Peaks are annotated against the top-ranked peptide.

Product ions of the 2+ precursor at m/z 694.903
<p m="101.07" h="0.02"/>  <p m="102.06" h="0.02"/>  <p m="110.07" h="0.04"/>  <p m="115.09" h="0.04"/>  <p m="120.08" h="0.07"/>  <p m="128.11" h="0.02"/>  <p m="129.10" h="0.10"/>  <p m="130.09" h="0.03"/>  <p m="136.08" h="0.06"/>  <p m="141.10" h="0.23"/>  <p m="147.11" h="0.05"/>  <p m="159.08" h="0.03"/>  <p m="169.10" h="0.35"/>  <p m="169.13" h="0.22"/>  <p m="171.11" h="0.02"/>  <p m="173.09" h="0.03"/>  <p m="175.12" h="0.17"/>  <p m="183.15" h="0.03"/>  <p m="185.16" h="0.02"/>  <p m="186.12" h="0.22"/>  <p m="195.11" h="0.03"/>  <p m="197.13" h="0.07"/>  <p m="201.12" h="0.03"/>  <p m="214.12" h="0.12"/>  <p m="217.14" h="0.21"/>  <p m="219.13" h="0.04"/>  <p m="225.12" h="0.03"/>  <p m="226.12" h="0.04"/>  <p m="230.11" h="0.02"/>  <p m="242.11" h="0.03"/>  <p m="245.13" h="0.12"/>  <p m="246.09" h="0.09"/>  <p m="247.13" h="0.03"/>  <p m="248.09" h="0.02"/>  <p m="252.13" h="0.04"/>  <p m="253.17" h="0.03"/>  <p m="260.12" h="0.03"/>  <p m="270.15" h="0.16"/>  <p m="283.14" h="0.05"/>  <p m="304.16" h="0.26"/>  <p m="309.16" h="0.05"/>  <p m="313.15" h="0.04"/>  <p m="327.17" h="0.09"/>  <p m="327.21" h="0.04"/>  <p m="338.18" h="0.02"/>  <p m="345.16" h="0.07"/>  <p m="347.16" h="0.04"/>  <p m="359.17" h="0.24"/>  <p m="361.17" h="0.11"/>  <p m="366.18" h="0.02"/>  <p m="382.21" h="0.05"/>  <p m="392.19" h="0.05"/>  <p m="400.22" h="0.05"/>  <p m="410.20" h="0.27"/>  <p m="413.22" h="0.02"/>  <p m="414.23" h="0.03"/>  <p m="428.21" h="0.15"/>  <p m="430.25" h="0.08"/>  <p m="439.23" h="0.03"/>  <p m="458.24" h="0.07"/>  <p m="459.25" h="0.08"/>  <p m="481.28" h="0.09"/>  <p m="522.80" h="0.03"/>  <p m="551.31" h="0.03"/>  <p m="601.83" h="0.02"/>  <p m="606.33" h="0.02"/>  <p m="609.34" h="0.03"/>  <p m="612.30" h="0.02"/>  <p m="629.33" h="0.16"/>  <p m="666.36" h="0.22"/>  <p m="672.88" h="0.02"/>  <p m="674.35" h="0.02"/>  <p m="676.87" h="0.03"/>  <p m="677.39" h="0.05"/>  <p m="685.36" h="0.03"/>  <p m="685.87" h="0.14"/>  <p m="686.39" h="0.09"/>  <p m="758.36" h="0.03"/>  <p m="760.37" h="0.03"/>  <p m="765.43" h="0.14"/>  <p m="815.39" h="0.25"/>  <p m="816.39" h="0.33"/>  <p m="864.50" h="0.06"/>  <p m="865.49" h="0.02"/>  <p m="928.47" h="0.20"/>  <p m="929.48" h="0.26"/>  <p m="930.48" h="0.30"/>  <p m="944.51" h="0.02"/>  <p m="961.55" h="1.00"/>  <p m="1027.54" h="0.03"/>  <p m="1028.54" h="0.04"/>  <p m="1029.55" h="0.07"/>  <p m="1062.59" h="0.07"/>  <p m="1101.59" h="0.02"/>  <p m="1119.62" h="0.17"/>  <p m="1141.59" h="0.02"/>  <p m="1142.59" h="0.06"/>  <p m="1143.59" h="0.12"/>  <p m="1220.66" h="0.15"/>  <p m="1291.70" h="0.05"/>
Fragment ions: [(175.12, "y1 +R"), (1062.59, "y10"), (1119.62, "y11 +G"), (522.80, "y10-H2O^2"), (1101.59, "y11-H2O"), (551.31, "y11-H2O^2"), (253.17, "b2-NH3"), (439.23, "b4-NH3"), (686.39, "p-NH3^2"), (102.06, "E immonium"), (120.08, "F immonium")]
Proposed sequence: IRGETLGLIGFGR
Confidence: 90%
Next best: none
Calculated monoisotopic mass: 1387.7936 Da
Matched intensity: 8%
Backbone bonds with an ion: 3 of 12
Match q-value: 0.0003
Protein: C-terminal-binding protein 2 (Ctbp2, P56546)
Species: Mus musculus
Order not shown by the fragments: I1-R2, E4-G12
Probably mixed in: IMNVIGEPIDER (2+), giving b2 245.13, y2 304.16, b3 359.17, b4 458.24, y5 629.33, y6 758.36, y7 815.39, y8 928.47, y9 1027.54, y10 1141.59

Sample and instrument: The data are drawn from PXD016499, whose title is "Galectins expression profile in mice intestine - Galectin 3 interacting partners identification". Organism(s): Mus musculus. Experimental condition: strain: C57BL/6; material: jejunum enterocytes. Digest: trypsin. Which fragmentation method? HCD.